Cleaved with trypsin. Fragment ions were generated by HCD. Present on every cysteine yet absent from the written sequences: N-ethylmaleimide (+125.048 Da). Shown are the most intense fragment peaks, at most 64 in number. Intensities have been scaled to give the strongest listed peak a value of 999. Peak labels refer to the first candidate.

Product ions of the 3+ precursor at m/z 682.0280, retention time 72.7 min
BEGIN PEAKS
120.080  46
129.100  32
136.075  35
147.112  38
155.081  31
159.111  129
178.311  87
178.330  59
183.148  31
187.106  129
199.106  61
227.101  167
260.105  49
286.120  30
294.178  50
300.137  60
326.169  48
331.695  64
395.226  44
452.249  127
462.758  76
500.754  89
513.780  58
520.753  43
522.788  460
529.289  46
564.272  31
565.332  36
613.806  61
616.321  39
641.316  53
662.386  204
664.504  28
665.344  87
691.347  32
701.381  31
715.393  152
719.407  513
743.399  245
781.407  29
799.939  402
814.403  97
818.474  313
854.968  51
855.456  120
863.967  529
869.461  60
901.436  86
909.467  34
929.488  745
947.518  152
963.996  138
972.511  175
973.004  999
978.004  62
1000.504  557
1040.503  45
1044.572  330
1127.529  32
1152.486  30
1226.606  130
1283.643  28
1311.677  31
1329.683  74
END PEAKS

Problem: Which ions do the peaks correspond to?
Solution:
ion	m/z
y1 +K	147.112
y2 +F	294.178
y3 +T	395.226
y4 +G	452.249
y5 +L	565.332
y6 +P	662.386
y6(2+)	331.695
y7 +G	719.407
y8 +V	818.474
y9 +E	947.518
y10 +P	1044.572
y10(2+)	522.788
y13 +PGM	1329.683
y13(2+)	665.344
y14(2+) +R	743.399
y15(2+) +L	799.939
y16(2+) +Q	863.967
y17(2+) +M	929.488
y18(2+) +S	973.004
b2 +VS	187.106
b6	715.393
b8 +PG	869.461
b9 +M	1000.504
b9(2+)	500.754
b11 +PE	1226.606
b11(2+)	613.806
y1-18	129.100
y10-18(2+)	513.780
y13-18	1311.677
y16-18(2+)	854.968
y16-17(2+)	855.456
y18-18(2+)	963.996
b3-18	300.137
a2	159.111
a9	972.511
internal-PG	155.081
internal-PE-28	199.106
internal-PE	227.101
internal-MQ	260.105
internal-PGM	286.120
internal-PEV	326.169
internal-MQLR	529.289
Imm-F	120.080

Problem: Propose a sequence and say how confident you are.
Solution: VSMQLRPGMPEVGPLGTFK - 99%

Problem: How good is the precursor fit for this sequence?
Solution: Calculated m/z 682.0288 implies an error of -1.2 ppm.

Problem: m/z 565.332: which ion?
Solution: m/z 565.332 represents y5, namely the last 5 residues (LGTFK), charge 1+.

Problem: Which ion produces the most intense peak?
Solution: Ion y18(2+) is the peak at m/z 973.004: the last 18 residues (SMQLRPGMPEVGPLGTFK), charge 2+.